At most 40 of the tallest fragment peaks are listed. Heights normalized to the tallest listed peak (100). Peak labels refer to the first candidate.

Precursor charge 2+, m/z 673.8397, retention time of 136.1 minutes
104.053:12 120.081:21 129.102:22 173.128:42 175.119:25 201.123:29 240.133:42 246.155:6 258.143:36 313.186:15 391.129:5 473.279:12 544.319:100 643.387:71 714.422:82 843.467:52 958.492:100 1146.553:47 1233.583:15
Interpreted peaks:
mz,ion
104.05,immonium M
173.13,a2
175.12,y1
201.12,b2
240.13,b3-H2O
246.16,y2
258.14,b3
391.13,int(SGMD)
473.28,y4
544.32,y5
643.39,y6
714.42,y7
843.47,y8
958.49,y9
1146.55,y11
1233.58,y12
Assignment: LSGMDEAVANIAR
ID confidence: very strong
Mods: none; Molecular formula: C55H95N17O20S; Mass error: -0.9 ppm; Explained intensity: 92%; Bond coverage: 11 of 12; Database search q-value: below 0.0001; Source protein: Hydrolase, isochorismatase family (PP_1826, Q88LV1); Measured neutral mass: 1345.665 Da; Order not fixed by the main ion series: N10-I11

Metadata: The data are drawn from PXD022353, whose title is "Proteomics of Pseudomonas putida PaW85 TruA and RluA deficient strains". This sample is of Pseudomonas putida KT2440 origin. Sample details: strain: PaW85 (KT2440 isogenic); material: whole cells; genotype: rluA deletion; medium: M9 glucose + casamino acids; time: mid-log phase. Protease: trypsin. Instrument used: LTQ Orbitrap XL.